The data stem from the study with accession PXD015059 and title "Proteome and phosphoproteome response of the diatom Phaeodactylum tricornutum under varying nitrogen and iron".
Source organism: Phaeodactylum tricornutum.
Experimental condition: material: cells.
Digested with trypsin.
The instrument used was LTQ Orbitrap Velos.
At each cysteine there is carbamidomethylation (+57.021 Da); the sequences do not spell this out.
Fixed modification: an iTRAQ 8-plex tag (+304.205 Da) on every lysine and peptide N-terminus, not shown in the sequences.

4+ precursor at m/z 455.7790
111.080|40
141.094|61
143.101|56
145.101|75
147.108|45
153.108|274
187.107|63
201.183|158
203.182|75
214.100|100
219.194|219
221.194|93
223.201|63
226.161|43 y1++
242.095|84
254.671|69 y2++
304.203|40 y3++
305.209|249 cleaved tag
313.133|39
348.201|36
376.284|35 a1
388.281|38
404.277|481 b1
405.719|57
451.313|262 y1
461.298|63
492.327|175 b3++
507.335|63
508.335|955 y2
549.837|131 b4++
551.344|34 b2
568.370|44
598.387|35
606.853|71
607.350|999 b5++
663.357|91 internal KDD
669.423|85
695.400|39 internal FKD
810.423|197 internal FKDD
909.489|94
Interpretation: VFKDDVGK
ID confidence: very strong
Alternatives: n/a
PTMs: only the fixed ones
Molecular formula: C62[13C]21H138N19[15N]3O22
Theoretical neutral mass: 1819.0972 Da
Share of listed intensity explained: 65%
Backbone bonds with an ion: 7 of 7
Taxon: Phaeodactylum tricornutum
Measured neutral mass: 1819.087 Da